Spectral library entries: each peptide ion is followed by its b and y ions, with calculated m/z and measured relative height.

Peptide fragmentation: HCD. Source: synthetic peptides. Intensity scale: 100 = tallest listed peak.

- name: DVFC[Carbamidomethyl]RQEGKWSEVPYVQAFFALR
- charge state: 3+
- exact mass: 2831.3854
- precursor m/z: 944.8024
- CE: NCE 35
idx & Peak m/z & Abundance (%) & Annotation \\
1 & 175.119 & 14 & y1 \\
2 & 215.103 & 15 & b2 \\
3 & 288.203 & 3 & y2 \\
4 & 359.240 & 5 & y3 \\
5 & 362.171 & 4 & b3 \\
6 & 506.309 & 7 & y4 \\
7 & 522.202 & 1 & b4 \\
8 & 560.764 & 3 & b9²⁺ \\
9 & 606.332 & 16 & y10²⁺ \\
10 & 653.377 & 12 & y5 \\
11 & 653.803 & 17 & b10²⁺ \\
12 & 678.303 & 8 & b5 \\
13 & 697.320 & 10 & b11²⁺ \\
14 & 724.414 & 18 & y6 \\
15 & 761.841 & 13 & b12²⁺ \\
16 & 806.361 & 7 & b6 \\
17 & 811.375 & 11 & b13²⁺ \\
18 & 852.473 & 31 & y7 \\
19 & 859.901 & 1 & b14²⁺ \\
20 & 935.404 & 18 & b7 \\
21 & 941.433 & 2 & b15²⁺ \\
22 & 951.541 & 21 & y8 \\
23 & 992.425 & 12 & b8 \\
24 & 1114.604 & 12 & y9 \\
25 & 1120.520 & 14 & b9 \\
26 & 1211.657 & 100 & y10 \\
27 & 1310.726 & 6 & y11 \\
28 & 1439.768 & 2 & y12 \\
29 & 1522.674 & 1 & b12 \\
30 & 1526.800 & 2 & y13 \\

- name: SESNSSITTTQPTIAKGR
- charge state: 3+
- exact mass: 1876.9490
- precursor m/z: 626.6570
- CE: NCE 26
idx & Peak m/z & Abundance (%) & Annotation \\
1 & 217.082 & 40 & b2 \\
2 & 232.140 & 2 & y2 \\
3 & 304.114 & 6 & b3 \\
4 & 360.235 & 1 & y3 \\
5 & 371.732 & 9 & y7²⁺ \\
6 & 418.157 & 3 & b4 \\
7 & 431.272 & 3 & y4 \\
8 & 486.285 & 4 & y9²⁺ \\
9 & 505.189 & 5 & b5 \\
10 & 536.809 & 7 & y10²⁺ \\
11 & 544.357 & 2 & y5 \\
12 & 587.333 & 39 & y11²⁺ \\
13 & 592.221 & 1 & b6 \\
14 & 643.875 & 20 & y12²⁺ \\
15 & 645.404 & 1 & y6 \\
16 & 687.391 & 30 & y13²⁺ \\
17 & 705.305 & 1 & b7 \\
18 & 730.907 & 30 & y14²⁺ \\
19 & 742.457 & 27 & y7 \\
20 & 787.928 & 20 & y15²⁺ \\
21 & 823.915 & 2 & b16²⁺ \\
22 & 831.444 & 100 & y16²⁺ \\
23 & 870.516 & 4 & y8 \\
24 & 895.966 & 2 & y17²⁺ \\
25 & 971.563 & 4 & y9 \\
26 & 1072.611 & 3 & y10 \\
27 & 1173.659 & 4 & y11 \\

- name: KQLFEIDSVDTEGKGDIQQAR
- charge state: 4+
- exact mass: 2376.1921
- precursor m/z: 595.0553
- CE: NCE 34
idx & Peak m/z & Abundance (%) & Annotation \\
1 & 175.119 & 33 & y1 \\
2 & 246.156 & 10 & y2 \\
3 & 257.161 & 6 & b2 \\
4 & 370.245 & 14 & b3 \\
5 & 374.215 & 17 & y3 \\
6 & 437.737 & 3 & b7²⁺ \\
7 & 458.254 & 10 & y8²⁺ \\
8 & 481.253 & 4 & b8²⁺ \\
9 & 486.765 & 40 & y9²⁺ \\
10 & 502.273 & 20 & y4 \\
11 & 517.313 & 13 & b4 \\
12 & 551.286 & 15 & y10²⁺ \\
13 & 601.810 & 43 & y11²⁺ \\
14 & 615.357 & 28 & y5 \\
15 & 646.356 & 57 & b5 \\
16 & 659.323 & 100 & y12²⁺ \\
17 & 708.857 & 16 & y13²⁺ \\
18 & 730.384 & 12 & y6 \\
19 & 752.374 & 19 & y14²⁺ \\
20 & 759.440 & 18 & b6 \\
21 & 787.406 & 72 & y7 \\
22 & 809.887 & 20 & y15²⁺ \\
23 & 874.467 & 21 & b7 \\
24 & 915.501 & 8 & y8 \\
25 & 961.499 & 15 & b8 \\
26 & 972.522 & 27 & y9 \\
27 & 1101.565 & 9 & y10 \\
28 & 1202.612 & 5 & y11 \\

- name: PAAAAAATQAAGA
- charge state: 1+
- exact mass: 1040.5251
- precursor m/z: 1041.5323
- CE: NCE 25
idx & Peak m/z & Abundance (%) & Annotation \\
1 & 169.097 & 2 & b2 \\
2 & 240.134 & 12 & b3 \\
3 & 289.151 & 2 & y4 \\
4 & 311.171 & 19 & b4 \\
5 & 382.208 & 34 & b5 \\
6 & 417.209 & 6 & y5 \\
7 & 453.246 & 71 & b6 \\
8 & 518.257 & 9 & y6 \\
9 & 524.283 & 81 & b7 \\
10 & 589.294 & 7 & y7 \\
11 & 625.330 & 41 & b8 \\
12 & 660.331 & 10 & y8 \\
13 & 731.368 & 8 & y9 \\
14 & 753.389 & 67 & b9 \\
15 & 802.405 & 3 & y10 \\
16 & 824.426 & 100 & b10 \\
17 & 873.442 & 4 & y11 \\
18 & 895.463 & 77 & b11 \\
19 & 952.485 & 25 & b12 \\

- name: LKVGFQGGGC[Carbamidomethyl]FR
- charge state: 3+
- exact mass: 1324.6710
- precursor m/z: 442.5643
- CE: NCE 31
idx & Peak m/z & Abundance (%) & Annotation \\
1 & 175.119 & 13 & y1 \\
2 & 241.613 & 7 & y3²⁺ \\
3 & 242.186 & 11 & b2 \\
4 & 270.123 & 6 & y4²⁺ \\
5 & 273.176 & 2 & b5²⁺ \\
6 & 298.634 & 6 & y5²⁺ \\
7 & 322.187 & 23 & y2 \\
8 & 327.145 & 2 & y6²⁺ \\
9 & 341.255 & 4 & b3 \\
10 & 391.174 & 1 & y7²⁺ \\
11 & 398.276 & 5 & b4 \\
12 & 482.218 & 14 & y3 \\
13 & 539.240 & 25 & y4 \\
14 & 545.345 & 4 & b5 \\
15 & 596.261 & 31 & y5 \\
16 & 606.801 & 18 & y11²⁺ \\
17 & 653.282 & 100 & y6 \\
18 & 730.425 & 1 & b7 \\
19 & 781.341 & 7 & y7 \\
20 & 928.409 & 1 & y8 \\
21 & 985.431 & 8 & y9 \\
22 & 1084.499 & 2 & y10 \\

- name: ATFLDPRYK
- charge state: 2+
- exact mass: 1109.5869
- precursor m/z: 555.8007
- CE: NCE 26
idx & Peak m/z & Abundance (%) & Annotation \\
1 & 147.113 & 2 & y1 \\
2 & 173.092 & 10 & b2 \\
3 & 320.160 & 9 & b3 \\
4 & 396.224 & 3 & y6²⁺ \\
5 & 433.245 & 3 & b4 \\
6 & 469.758 & 47 & y7²⁺ \\
7 & 520.282 & 16 & y8²⁺ \\
8 & 548.271 & 10 & b5 \\
9 & 563.330 & 100 & y4 \\
10 & 678.357 & 22 & y5 \\
11 & 791.441 & 21 & y6 \\
12 & 938.509 & 23 & y7 \\
13 & 964.489 & 1 & b8 \\

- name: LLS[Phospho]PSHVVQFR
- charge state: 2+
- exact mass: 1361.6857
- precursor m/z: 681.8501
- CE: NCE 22
idx & Peak m/z & Abundance (%) & Annotation \\
1 & 175.119 & 15 & y1 \\
2 & 227.175 & 10 & b2 \\
3 & 322.187 & 9 & y2 \\
4 & 393.224 & 7 & y6²⁺ \\
5 & 394.174 & 41 & b3 \\
6 & 450.246 & 16 & y3 \\
7 & 485.267 & 71 & y8²⁺ \\
8 & 549.314 & 29 & y4 \\
9 & 568.766 & 100 & y9²⁺ \\
10 & 625.308 & 22 & y10²⁺ \\
11 & 648.383 & 16 & y5 \\
12 & 715.317 & 10 & b6 \\
13 & 785.442 & 11 & y6 \\
14 & 814.386 & 12 & b7 \\
15 & 913.454 & 11 & b8 \\
16 & 969.526 & 56 & y8 \\
17 & 1041.513 & 6 & b9 \\
18 & 1188.581 & 10 & b10 \\

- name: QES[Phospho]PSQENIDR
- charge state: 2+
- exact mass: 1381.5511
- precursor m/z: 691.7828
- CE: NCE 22
idx & Peak m/z & Abundance (%) & Annotation \\
1 & 175.119 & 22 & y1 \\
2 & 258.108 & 43 & b2 \\
3 & 290.146 & 67 & y2 \\
4 & 403.230 & 39 & y3 \\
5 & 425.107 & 48 & b3 \\
6 & 479.733 & 61 & y8²⁺ \\
7 & 517.273 & 63 & y4 \\
8 & 563.232 & 26 & y9²⁺ \\
9 & 646.315 & 89 & y5 \\
10 & 774.374 & 30 & y6 \\
11 & 861.406 & 22 & y7 \\
12 & 958.459 & 100 & y8 \\
13 & 1125.457 & 37 & y9 \\

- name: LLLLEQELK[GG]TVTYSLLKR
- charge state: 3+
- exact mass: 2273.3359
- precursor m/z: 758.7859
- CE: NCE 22
idx & Peak m/z & Abundance (%) & Annotation \\
1 & 175.119 & 3 & y1 \\
2 & 227.175 & 59 & b2 \\
3 & 340.259 & 35 & b3 \\
4 & 440.766 & 4 & y7²⁺ \\
5 & 453.344 & 11 & b4 \\
6 & 490.300 & 3 & y8²⁺ \\
7 & 540.824 & 3 & y9²⁺ \\
8 & 582.386 & 5 & b5 \\
9 & 616.414 & 2 & y5 \\
10 & 661.893 & 6 & y10²⁺ \\
11 & 697.916 & 3 & b11²⁺ \\
12 & 718.435 & 7 & y11²⁺ \\
13 & 779.477 & 7 & y6 \\
14 & 782.956 & 11 & y12²⁺ \\
15 & 839.487 & 4 & b7 \\
16 & 846.986 & 30 & y13²⁺ \\
17 & 880.525 & 12 & y7 \\
18 & 911.507 & 71 & y14²⁺ \\
19 & 968.049 & 83 & y15²⁺ \\
20 & 1024.591 & 100 & y16²⁺ \\
21 & 1080.641 & 3 & y9 \\
22 & 1081.133 & 6 & y17²⁺ \\